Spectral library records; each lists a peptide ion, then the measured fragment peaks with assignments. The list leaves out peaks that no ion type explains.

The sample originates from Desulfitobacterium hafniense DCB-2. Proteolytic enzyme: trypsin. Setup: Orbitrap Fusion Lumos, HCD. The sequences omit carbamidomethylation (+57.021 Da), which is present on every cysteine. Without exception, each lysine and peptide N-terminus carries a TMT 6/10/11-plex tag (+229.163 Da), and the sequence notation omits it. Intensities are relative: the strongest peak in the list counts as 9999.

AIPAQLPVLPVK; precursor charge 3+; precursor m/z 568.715
- {101.0716, 562} = imm Q
- {169.0982, 117} = internal PA
- {169.1346, 3042} = internal PV-CO
- {183.1504, 155} = internal IP-CO
- {197.1297, 2785} = internal PV
- {211.1455, 327} = internal IP
- {230.1717, 1147} = whole tag
- {273.2143, 251} = a1
- {286.7042, 1297} = y3(2+)
- {297.1577, 739} = internal PAQ
- {301.2094, 1523} = b1
- {310.2145, 812} = internal LPV
- {343.2467, 163} = y4(2+)
- {376.2784, 3530} = y1
- {386.2993, 676} = a2
- {410.2425, 183} = internal IPAQ
- {414.2943, 5893} = b2
- {475.3475, 1417} = y2
- {511.3473, 189} = b3
- {554.3901, 491} = y3-H2O
- {572.4008, 9999} = y3
- {582.3851, 2988} = b4
- {682.4492, 1108} = a5
- {685.4852, 1722} = y4
- {710.4442, 6938} = b5
- {784.5539, 317} = y5
- {795.5338, 487} = a6
- {823.5286, 3181} = b6
- {881.6071, 1214} = y6
- {1019.6503, 267} = b8
Estimated confidence: 99%

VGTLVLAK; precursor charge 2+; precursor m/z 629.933
- {230.1729, 9999} = whole tag
- {301.2474, 1009} = a1
- {329.2428, 1948} = b1
- {376.2806, 2418} = y1
- {386.2651, 1214} = b2
- {447.3186, 2539} = y2
- {459.3188, 778} = a3
- {469.3034, 280} = b3-H2O
- {487.3140, 2162} = b3
- {560.4041, 2018} = y3
- {572.4042, 682} = a4
- {582.3887, 257} = b4-H2O
- {600.3993, 2098} = b4
- {620.9315, 265} = precursor-H2O(2+)
- {659.4738, 1081} = y4
- {671.4738, 382} = a5
- {699.4686, 2203} = b5
- {772.5590, 562} = y5
- {784.5588, 122} = a6
- {812.5540, 1255} = b6
- {873.6076, 303} = y6
- {883.5918, 603} = b7
- {930.6294, 1374} = y7
Estimated confidence: 99%

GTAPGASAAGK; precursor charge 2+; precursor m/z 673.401
- {155.0823, 908} = internal PG
- {226.1198, 1112} = internal APG
- {230.1714, 8868} = whole tag
- {259.1982, 837} = a1
- {287.1933, 2568} = b1
- {313.1524, 577} = internal PGAS
- {360.2470, 3717} = a2
- {370.2313, 790} = b2-H2O
- {376.2782, 1908} = y1
- {384.1899, 722} = internal PGASA
- {388.2419, 7965} = b2
- {431.2845, 4873} = a3
- {433.3003, 3878} = y2
- {441.2691, 723} = b3-H2O
- {444.2632, 445} = y8(2+)
- {455.2274, 691} = internal PGASAA
- {459.2795, 7081} = b3
- {504.3379, 3518} = y3
- {575.3752, 2133} = y4
- {585.3600, 461} = a5
- {613.3546, 1764} = b5
- {656.3970, 1607} = a6
- {662.4078, 2868} = y5
- {664.3948, 910} = precursor-H2O(2+)
- {684.3924, 1687} = b6
- {733.4460, 1112} = y6
- {743.4298, 654} = a7
- {771.4245, 2217} = b7
- {790.4670, 2080} = y7
- {814.4666, 888} = a8
- {842.4624, 1756} = b8
- {869.5093, 655} = y8-H2O
- {885.5042, 520} = a9
- {887.5200, 9999} = y8
- {913.4996, 1264} = b9
- {958.5574, 1728} = y9
- {970.5208, 848} = b10
- {1059.6061, 498} = y10
Estimated confidence: 99%

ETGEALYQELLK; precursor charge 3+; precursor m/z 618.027
- {101.0719, 383} = imm Q
- {102.0560, 137} = imm E
- {136.0770, 7597} = imm Y
- {230.1159, 400} = internal QE-CO
- {230.1726, 1946} = whole tag
- {240.1004, 524} = internal QE-H2O
- {249.1623, 304} = internal LY-CO
- {258.1111, 1198} = internal QE
- {277.1575, 155} = internal LY
- {292.1322, 1620} = internal YQ
- {331.2216, 242} = a1
- {353.1858, 147} = internal QEL-H2O
- {359.2168, 920} = b1
- {359.2531, 167} = y1-NH3
- {371.1965, 222} = internal QEL
- {376.2801, 7470} = y1
- {421.1763, 450} = internal YQE
- {421.2757, 366} = y5-H2O(2+)
- {432.2706, 122} = a2
- {460.2659, 525} = b2
- {489.3655, 7065} = y2
- {517.2880, 823} = b3
- {602.4508, 3149} = y3
- {646.3317, 5756} = b4
- {689.3746, 1214} = a5
- {699.3590, 181} = b5-H2O
- {713.4841, 417} = y4-H2O
- {717.3694, 9999} = b5
- {731.4946, 2126} = y4
- {802.4598, 1030} = a6
- {812.4445, 163} = b6-H2O
- {830.4546, 6952} = b6
- {841.5428, 141} = y5-H2O
- {842.5289, 715} = y5-NH3
- {859.5544, 641} = y5
- {965.5245, 306} = a7
- {993.5195, 1181} = b7
- {1022.6192, 145} = y6
- {1121.5793, 213} = b8
- {1250.6227, 178} = b9
- {1251.6256, 189} = b9 isotope
Estimated confidence: 99%